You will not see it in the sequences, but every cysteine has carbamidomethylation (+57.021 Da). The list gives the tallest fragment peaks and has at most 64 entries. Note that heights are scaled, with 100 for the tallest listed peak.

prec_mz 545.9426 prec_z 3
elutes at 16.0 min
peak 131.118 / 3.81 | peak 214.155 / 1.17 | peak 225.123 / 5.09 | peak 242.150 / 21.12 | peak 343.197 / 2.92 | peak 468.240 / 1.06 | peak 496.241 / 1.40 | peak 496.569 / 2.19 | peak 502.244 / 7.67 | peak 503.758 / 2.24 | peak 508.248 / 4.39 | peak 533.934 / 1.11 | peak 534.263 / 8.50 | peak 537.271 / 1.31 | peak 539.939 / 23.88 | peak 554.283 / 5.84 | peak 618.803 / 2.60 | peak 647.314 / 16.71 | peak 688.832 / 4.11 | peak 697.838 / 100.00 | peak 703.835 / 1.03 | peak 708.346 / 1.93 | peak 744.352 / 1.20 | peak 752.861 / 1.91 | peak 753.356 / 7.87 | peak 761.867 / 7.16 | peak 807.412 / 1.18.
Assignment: IQTGETAQVCTKSGR
Certainty: 0.99
Competing matches: n/a
Error: +0.8 ppm | Share of listed intensity explained: 88% | Measured neutral mass: 1634.806 Da | Stretches of unproven order: C10-R15
Identified fragments: {"708.346": "y6", "807.412": "y7 +V", "468.240": "y8^2+ +Q", "503.758": "y9^2+ +A", "554.283": "y10^2+ +T", "618.803": "y11^2+ +E", "647.314": "y12^2+ +G", "697.838": "y13^2+ +T", "761.867": "y14^2+ +Q", "508.248": "y14^3+", "242.150": "b2 +IQ", "343.197": "b3 +T", "688.832": "y13-H2O^2+", "752.861": "y14-H2O^2+", "753.356": "y14-NH3^2+", "225.123": "b2-NH3", "214.155": "a2", "539.939": "precursor-H2O^3+"}

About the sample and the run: Recorded for this sample: run type: standard. The data were collected using HCD fragmentation. These are synthetic peptides, not a digest.